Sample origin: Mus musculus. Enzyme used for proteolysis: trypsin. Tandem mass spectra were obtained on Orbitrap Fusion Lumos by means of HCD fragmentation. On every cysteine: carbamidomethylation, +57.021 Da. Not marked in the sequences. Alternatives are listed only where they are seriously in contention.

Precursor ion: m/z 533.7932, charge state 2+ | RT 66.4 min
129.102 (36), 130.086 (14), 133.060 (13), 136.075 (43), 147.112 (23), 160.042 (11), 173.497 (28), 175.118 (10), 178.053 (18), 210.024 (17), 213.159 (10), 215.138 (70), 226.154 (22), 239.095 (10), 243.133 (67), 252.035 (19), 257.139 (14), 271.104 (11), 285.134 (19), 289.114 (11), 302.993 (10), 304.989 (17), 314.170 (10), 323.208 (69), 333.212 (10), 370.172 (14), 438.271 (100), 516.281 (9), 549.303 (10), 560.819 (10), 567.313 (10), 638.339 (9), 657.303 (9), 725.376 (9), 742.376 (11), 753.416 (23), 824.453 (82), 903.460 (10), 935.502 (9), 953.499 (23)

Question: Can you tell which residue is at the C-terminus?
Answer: Proline (P).

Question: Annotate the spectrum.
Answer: 215.138: a_2; 226.154: y_2-H2O; 243.133: b_2; 314.170: b_3; 323.208: y_3-H2O; 438.271: y_4; 549.303: y_5-H2O; 567.313: y_5; 753.416: y_7; 824.453: y_8; 953.499: y_9

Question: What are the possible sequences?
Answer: IEASVEPPKP
How sure: very strong

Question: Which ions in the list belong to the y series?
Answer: y4, y5, y7, y8 and y9.

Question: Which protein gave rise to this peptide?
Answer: Opioid growth factor receptor (Ogfr, Q99PG2), residues 624 to 633.

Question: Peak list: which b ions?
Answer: b2 and b3.